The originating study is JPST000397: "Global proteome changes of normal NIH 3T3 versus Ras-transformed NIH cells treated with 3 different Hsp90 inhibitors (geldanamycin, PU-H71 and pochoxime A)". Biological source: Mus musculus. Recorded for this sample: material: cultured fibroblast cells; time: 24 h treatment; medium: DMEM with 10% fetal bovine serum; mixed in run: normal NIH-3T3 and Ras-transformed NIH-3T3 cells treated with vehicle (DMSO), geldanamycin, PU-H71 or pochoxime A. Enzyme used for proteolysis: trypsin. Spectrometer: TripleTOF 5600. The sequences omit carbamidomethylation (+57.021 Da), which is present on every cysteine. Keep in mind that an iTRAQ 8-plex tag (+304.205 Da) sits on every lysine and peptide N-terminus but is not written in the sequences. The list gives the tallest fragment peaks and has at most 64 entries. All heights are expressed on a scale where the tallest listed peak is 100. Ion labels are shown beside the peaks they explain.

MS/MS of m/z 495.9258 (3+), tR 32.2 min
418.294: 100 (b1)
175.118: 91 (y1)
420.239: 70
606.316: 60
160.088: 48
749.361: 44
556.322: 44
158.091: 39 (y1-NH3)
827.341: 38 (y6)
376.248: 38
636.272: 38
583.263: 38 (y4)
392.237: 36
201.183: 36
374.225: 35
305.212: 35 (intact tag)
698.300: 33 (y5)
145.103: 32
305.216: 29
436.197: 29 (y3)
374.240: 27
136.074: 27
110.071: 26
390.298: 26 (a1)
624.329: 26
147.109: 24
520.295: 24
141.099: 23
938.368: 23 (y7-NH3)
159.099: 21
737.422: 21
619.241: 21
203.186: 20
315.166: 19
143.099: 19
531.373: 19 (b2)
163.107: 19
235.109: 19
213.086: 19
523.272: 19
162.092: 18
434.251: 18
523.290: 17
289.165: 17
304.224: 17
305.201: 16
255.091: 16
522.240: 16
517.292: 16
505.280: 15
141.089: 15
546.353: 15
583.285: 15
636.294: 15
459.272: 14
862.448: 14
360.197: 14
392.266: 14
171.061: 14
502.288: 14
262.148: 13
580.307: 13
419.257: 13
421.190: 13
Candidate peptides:
* ILQEDFTCR, 98%
Error: -3.0 ppm; Matched intensity: 27%; Measured neutral mass: 1484.756 Da